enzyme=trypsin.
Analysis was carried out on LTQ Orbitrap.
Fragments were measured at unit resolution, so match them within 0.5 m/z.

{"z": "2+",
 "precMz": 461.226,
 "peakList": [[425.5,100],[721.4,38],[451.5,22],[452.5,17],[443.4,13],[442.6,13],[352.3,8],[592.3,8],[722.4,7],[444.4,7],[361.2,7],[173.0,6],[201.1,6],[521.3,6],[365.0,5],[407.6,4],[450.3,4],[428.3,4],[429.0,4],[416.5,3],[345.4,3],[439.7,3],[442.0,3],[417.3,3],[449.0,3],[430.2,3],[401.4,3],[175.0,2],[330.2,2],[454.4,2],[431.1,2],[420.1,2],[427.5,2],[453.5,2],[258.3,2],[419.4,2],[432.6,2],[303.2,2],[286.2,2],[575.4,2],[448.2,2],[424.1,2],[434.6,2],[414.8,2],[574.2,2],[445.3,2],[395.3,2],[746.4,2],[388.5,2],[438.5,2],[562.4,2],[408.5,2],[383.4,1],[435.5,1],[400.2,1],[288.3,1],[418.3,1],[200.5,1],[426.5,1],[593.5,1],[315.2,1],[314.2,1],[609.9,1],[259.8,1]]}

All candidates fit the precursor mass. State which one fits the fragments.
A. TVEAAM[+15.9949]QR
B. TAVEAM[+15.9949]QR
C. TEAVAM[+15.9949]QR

The answer is A, TVEAAM[+15.9949]QR. b and y ions with a match: 10 for A, 6 for B and 5 for C.

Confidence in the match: 0.99
Fragment assignments: 175.0 y(1); 201.1 b(2); 330.2 b(3); 361.2 y(6)^2; 401.4 b(4); 450.3 y(3); 521.3 y(4); 592.3 y(5); 721.4 y(6); 722.4 y(6)+i